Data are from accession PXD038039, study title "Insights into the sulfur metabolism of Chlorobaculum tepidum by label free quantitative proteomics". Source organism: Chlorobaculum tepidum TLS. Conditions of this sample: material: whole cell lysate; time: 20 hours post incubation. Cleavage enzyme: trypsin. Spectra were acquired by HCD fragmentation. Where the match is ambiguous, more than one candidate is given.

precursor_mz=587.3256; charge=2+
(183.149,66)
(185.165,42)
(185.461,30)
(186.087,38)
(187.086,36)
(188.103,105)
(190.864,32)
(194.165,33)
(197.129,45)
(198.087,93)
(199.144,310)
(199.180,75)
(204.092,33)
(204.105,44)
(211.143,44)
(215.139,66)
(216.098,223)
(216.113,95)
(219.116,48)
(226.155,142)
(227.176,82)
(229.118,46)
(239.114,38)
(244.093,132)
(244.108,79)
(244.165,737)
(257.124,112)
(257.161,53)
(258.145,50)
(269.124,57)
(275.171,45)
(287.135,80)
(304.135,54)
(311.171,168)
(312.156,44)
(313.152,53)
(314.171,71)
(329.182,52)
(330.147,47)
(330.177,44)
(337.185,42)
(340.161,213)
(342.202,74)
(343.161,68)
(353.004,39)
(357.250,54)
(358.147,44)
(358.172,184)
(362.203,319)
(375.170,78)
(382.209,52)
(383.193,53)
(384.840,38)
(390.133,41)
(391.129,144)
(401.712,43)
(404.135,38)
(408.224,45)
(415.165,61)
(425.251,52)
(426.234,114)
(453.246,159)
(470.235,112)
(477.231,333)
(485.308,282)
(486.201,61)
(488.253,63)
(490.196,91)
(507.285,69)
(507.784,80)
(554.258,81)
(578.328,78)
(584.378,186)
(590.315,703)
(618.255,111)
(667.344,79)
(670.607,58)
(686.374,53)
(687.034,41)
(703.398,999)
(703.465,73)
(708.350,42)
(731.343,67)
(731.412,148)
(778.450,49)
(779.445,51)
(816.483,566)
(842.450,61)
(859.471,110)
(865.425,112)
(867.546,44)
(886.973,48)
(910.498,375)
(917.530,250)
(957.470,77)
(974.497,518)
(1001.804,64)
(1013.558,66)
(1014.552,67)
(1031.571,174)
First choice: AANTLILDSQK, probability 99%
Modified residues: none
Formula: C50H88N14O18
Theoretical neutral mass: 1172.6401 Da
Matched intensity: 42%
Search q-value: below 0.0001
Protein match: Peptide ABC transporter, permease protein, putative (CT1364, Q8KCP9)
Residues: 206-216
Taxon: Chlorobaculum tepidum
Order not fixed by the main ion series: Q10-K11
Annotated peaks:
  239.114 b3-H2O+
  257.124 b3+
  257.161 y2-H2O+
  258.145 y2-NH3+
  269.124 int ANT-H2O
  275.171 y2+
  287.135 int ANT
  311.171 int NTL-H2O
  329.182 int NTL
  330.177 a4+
  340.161 b4-H2O+
  342.202 int ILD
  358.172 b4+
  362.203 y3+
  453.246 b5-H2O+
  477.231 y4+
  507.285 y9-H2O++
  507.784 y9-H2O++ isotope
  578.328 parent-H2O++
  590.315 y5+
  686.374 y6-NH3+
  703.398 y6+
  816.483 y7+
  917.530 y8+
  1013.558 y9-H2O+
  1014.552 y9-NH3+
  1031.571 y9+
Apparently also in the isolation window: VVDQM(+15.99)VGALPK (2+), giving b2+ 199.144, y2+ 244.165, b3+ 314.171, y3+ 357.250, y5+ 485.308, y6+ 584.378, y7+ 731.412, y8+ 859.471, y9+ 974.497